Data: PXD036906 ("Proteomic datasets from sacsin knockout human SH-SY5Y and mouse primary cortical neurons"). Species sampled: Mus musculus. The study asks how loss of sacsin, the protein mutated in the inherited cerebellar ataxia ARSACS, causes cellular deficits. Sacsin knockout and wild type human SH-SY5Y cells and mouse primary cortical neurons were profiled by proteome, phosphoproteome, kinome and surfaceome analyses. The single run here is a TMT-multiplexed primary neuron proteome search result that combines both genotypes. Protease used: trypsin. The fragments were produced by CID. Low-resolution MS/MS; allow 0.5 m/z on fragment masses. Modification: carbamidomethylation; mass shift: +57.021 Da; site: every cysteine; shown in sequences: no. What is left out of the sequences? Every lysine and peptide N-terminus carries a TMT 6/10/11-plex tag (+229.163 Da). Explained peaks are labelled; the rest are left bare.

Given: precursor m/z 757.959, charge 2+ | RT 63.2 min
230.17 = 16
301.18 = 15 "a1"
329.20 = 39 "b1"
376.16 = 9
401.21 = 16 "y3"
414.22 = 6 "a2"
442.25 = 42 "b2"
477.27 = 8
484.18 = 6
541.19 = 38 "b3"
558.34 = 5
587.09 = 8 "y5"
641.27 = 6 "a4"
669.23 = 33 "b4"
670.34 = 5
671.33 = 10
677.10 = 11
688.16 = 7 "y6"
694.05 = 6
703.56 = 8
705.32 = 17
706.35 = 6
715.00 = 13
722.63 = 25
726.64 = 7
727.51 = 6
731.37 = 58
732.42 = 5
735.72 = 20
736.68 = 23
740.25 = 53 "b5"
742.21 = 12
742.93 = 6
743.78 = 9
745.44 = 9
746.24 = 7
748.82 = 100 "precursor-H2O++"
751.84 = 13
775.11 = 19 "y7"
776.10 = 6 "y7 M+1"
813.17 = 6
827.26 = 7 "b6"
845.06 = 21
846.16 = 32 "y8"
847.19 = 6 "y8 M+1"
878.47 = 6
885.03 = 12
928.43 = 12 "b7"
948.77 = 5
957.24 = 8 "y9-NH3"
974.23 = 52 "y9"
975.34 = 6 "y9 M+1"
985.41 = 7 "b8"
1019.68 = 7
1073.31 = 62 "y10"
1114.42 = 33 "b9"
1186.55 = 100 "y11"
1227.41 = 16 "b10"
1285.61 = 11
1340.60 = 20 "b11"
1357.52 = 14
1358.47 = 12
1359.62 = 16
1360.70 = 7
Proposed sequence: VIVQASTGELLR [high]
Modified residues: only the fixed ones | Cleavages seen: 11 of 11 | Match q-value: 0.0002 | From protein: Cyclin-dependent kinase 5 activator 2 (Cdk5r2, O35926) | Protein positions: 177-188 | Species: Mus musculus | Precursor neutral mass: 1513.903 Da | Order not fixed by the main ion series: none